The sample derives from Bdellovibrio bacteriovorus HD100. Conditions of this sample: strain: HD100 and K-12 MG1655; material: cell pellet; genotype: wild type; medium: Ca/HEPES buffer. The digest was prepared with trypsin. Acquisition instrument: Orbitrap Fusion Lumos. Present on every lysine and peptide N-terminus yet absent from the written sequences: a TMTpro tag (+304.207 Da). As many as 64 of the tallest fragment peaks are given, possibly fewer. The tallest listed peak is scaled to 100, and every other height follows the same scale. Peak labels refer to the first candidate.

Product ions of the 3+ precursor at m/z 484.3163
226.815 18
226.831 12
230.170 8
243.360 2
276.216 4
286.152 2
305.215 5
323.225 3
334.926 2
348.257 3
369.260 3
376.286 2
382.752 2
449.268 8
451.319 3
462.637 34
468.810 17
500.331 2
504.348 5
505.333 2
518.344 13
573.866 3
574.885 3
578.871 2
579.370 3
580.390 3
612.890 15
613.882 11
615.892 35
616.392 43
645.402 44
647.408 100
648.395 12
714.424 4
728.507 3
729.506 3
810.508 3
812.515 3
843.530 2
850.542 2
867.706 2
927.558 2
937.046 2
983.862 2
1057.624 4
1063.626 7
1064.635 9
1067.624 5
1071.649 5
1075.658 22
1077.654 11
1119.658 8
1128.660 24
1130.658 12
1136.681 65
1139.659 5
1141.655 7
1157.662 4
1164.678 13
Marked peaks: 714.424 [y6], 369.260 [b1²⁺], 468.810 [b3²⁺], 518.344 [b4²⁺], 574.885 [b5²⁺], 286.152 [y2-NH3], 305.215 [whole tag]
Proposed peptide: KAQVIQR
Reliability: good
Modifications: only the fixed ones | Theoretical neutral mass: 1449.9277 Da | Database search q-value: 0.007 | Taxon: Bdellovibrio bacteriovorus